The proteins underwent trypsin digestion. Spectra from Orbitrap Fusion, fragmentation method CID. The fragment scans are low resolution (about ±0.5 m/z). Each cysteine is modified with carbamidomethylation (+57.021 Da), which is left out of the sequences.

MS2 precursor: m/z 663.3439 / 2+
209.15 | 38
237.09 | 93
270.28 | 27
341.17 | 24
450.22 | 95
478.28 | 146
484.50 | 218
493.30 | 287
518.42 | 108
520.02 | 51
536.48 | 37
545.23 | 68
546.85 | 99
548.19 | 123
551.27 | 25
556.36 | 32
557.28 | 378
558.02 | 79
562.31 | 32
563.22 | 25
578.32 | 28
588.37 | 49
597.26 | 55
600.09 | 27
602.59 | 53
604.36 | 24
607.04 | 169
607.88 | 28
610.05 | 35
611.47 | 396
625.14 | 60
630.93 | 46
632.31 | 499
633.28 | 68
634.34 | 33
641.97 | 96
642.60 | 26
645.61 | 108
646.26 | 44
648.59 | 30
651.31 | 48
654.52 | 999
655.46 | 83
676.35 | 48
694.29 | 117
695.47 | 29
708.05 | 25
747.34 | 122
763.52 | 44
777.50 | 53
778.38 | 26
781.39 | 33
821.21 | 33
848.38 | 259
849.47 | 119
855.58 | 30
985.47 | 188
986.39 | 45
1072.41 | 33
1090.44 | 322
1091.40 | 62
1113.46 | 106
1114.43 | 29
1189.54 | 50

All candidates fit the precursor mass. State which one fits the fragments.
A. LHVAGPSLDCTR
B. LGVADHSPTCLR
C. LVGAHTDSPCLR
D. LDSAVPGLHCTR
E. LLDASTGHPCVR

Answer: C, LVGAHTDSPCLR.

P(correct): 99%
Peak labels: 341.17 b4, 450.22 a5, 478.28 b5, 493.30 y8(2+), 545.23 y4, 557.28 y10(2+), 607.04 y11(2+), 632.31 y5, 633.28 y5+i, 654.52 precursor-18(2+), 676.35 b7-18, 694.29 b7, 695.47 b7+i, 747.34 y6, 781.39 b8, 848.38 y7, 849.47 y7+i, 985.47 y8, 986.39 y8+i, 1113.46 y10, 1114.43 y10+i